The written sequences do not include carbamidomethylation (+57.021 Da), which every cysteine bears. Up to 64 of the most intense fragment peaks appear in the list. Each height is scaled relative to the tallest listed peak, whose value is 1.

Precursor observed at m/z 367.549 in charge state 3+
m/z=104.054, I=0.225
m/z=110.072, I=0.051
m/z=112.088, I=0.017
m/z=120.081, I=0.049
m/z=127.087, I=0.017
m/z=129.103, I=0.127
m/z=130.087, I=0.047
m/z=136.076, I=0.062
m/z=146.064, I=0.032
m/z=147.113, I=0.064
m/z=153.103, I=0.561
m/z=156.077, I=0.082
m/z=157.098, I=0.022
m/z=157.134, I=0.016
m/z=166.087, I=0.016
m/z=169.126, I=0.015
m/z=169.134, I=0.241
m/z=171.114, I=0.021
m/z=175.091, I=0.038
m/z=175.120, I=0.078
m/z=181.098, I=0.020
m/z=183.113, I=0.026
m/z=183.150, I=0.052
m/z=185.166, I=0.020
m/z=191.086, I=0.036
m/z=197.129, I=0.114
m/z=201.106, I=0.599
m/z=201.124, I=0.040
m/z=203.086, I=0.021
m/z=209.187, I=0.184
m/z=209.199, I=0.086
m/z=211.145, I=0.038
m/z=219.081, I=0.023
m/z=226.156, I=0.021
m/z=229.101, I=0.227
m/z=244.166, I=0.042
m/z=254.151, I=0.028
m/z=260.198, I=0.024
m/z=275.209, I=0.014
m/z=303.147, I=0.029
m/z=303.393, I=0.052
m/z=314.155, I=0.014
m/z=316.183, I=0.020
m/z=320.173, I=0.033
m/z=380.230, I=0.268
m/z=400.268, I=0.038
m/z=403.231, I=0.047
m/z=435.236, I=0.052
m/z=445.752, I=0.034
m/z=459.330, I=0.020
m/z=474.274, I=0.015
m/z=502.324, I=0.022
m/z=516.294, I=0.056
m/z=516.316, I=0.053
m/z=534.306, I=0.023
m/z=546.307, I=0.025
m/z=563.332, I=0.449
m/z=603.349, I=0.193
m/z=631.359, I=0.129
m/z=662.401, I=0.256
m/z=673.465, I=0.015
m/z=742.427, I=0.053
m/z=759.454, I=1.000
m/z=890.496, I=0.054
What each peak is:
ion	m/z
y1 +K	147.113
y2 +P	244.166
y3 +R	400.268
y4 +Y	563.332
y5 +V	662.401
y6 +P	759.454
y6++	380.230
y7 +M	890.496
y7++	445.752
b2 +LP	211.145
y1-H2O	129.103
y1-NH3	130.087
y2-H2O	226.156
y4-NH3	546.307
y6-NH3	742.427
a2	183.150
PV-CO internal	169.134
PV internal	197.129
PM-CO internal	201.106
PM internal	229.101
YR internal	320.173
PVYR internal	516.294
imm M	104.054
imm R-NH3	112.088
imm Y	136.076
Candidate sequences:
1. LPMPVYRPK (prob. 99%)
Modified residues: none
Molecular formula: C52H85N13O11S
Backbone bonds with an ion: 7 of 8
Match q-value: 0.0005
Protein's organism: Drosophila melanogaster

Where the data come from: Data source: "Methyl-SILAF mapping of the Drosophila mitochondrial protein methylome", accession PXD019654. The sample derives from Drosophila melanogaster. The digestion used trypsin. Note that fragmentation was by HCD.